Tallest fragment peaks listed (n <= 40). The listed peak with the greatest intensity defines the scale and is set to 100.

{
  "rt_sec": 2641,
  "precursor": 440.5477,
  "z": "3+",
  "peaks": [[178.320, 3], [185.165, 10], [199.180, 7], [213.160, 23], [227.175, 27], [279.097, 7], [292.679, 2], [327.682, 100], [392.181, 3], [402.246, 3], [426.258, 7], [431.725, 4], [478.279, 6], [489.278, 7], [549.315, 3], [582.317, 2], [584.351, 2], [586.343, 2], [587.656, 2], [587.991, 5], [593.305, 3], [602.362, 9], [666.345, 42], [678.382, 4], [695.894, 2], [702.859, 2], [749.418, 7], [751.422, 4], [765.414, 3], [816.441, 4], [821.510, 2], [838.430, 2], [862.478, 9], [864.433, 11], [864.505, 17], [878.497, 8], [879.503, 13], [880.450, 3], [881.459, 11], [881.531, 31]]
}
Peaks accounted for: no ion series assigned
Top hit: DLDRDVAGEMAK (possible, 60%)
Observed mass: 1318.621 Da
Probable co-eluting peptide: YDLSAVGR/2 at m/z 440.73, with b2 279.097, b3 392.181, y4 402.246, y5 489.278, y6 602.362

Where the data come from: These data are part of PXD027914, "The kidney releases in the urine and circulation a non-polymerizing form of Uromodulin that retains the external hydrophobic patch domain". Sample details: organism: Homo sapiens; method: Orbitrap Fusion Lumos, trypsin digest, EThcD. The enzyme used for digestion was trypsin. The peptide ions were fragmented by EThcD.